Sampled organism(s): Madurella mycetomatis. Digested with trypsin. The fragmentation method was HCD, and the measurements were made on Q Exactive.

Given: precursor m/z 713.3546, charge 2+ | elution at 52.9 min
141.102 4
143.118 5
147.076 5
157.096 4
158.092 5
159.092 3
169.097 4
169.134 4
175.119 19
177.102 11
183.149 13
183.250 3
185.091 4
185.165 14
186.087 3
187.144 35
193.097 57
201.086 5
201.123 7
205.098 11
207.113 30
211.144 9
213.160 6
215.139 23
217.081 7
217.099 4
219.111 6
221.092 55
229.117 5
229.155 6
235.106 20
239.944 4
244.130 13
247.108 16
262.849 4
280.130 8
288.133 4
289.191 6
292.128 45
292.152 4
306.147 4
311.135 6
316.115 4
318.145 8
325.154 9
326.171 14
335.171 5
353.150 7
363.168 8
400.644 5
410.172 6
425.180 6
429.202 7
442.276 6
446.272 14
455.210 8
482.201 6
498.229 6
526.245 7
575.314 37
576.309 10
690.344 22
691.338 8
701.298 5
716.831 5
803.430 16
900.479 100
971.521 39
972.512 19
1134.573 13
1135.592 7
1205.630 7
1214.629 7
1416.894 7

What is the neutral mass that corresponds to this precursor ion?
1424.695 Da, where the mass equals 2 times (m/z − 1.00728).

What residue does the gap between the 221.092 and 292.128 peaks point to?
The difference is 71.036, which corresponds to alanine (A), residue mass 71.037.

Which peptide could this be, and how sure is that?
GYAYAPLDEALSR
Confidence: near certain, 99%
Lower-ranked matches: none

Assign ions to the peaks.
900.479 [y8] | 193.097 [a2] | 221.092 [b2] | 292.128 [b3] | 971.521 [y9] | 575.314 [y5] | 207.113 [internal-YA-CO] | 690.344 [y6] | 235.106 [internal-YA] | 175.119 [y1] | 803.430 [y7] | 326.171 [internal-PLD] | 446.272 [y4] | 1134.573 [y10] | 183.149 [internal-PL-CO] | 211.144 [internal-PL] | 201.123 [internal-LS] | 1205.630 [y11] | 158.092 [y1-NH3] | 229.117 [internal-LD] | 201.086 [internal-EA] | 141.102 [internal-AP-CO] | 169.097 [internal-AP] | 316.115 [internal-DEA] | 306.147 [internal-AYA]

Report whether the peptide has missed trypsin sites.
It has none.

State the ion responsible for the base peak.
Ion y8 is the peak at m/z 900.479: the last 8 residues (PLDEALSR), charge 1+.

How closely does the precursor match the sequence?
Theoretical m/z = 713.3541, thus error = +0.7 ppm.